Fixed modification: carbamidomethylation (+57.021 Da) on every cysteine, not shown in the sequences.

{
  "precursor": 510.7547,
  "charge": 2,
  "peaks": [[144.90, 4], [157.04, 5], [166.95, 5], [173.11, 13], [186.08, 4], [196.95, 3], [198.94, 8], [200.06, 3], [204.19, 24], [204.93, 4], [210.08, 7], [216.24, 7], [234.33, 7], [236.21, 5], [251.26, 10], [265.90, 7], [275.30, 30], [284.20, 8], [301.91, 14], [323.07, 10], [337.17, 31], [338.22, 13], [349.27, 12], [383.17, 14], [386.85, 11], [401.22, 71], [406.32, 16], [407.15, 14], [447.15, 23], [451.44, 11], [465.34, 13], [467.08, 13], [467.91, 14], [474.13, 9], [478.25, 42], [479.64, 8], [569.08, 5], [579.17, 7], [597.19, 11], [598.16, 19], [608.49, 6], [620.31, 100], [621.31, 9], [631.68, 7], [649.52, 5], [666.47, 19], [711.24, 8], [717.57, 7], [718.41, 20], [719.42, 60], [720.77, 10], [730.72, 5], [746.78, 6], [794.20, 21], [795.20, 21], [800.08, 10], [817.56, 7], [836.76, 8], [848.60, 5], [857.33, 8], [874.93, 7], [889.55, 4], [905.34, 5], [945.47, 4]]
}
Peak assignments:
y2 +GK 204.19
y3 +A 275.30
y4 +M 406.32
y6 +LT 620.31
y7 +V 719.42
y8 +E 848.60
b2 +N[+0.9840]G 173.11
b4 +EV 401.22
b8 817.56
y2-H2O 186.08
b3-H2O 284.20
b4-H2O 383.17
b6-H2O 597.19
b9-NH3 857.33
a7 718.41
b3 or y6-H2O^2 301.91
y6 M+1 621.31
Candidates:
#1 N[+0.9840]GEVLTMAGK (confidence 0.98)
Calculated monoisotopic mass: 1019.4957 Da | Error: -0.9 ppm | Explained intensity: 46%

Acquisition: Sample origin: Bacillus subtilis subsp. subtilis str. 168. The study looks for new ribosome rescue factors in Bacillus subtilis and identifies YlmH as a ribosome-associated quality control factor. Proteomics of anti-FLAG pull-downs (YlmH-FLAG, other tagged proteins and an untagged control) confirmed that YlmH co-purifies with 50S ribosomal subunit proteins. FLAG-tagged protein pulled down with anti-FLAG M2 beads from LB-grown cells, SDS-PAGE, in-gel trypsin digestion, C18 cleanup; Easy-nLC 1200, 50 cm C18 column, 60 min gradient, Q Exactive Plus, HCD, label-free. Recorded for this sample: strain: 168; material: cells; medium: LB; extract: anti-FLAG affinity pull-down, in-gel tryptic digest. Digestion of the proteins employed trypsin. Tandem mass spectra were obtained on Q Exactive Plus. MS2 resolution: low (0.5 m/z tolerance).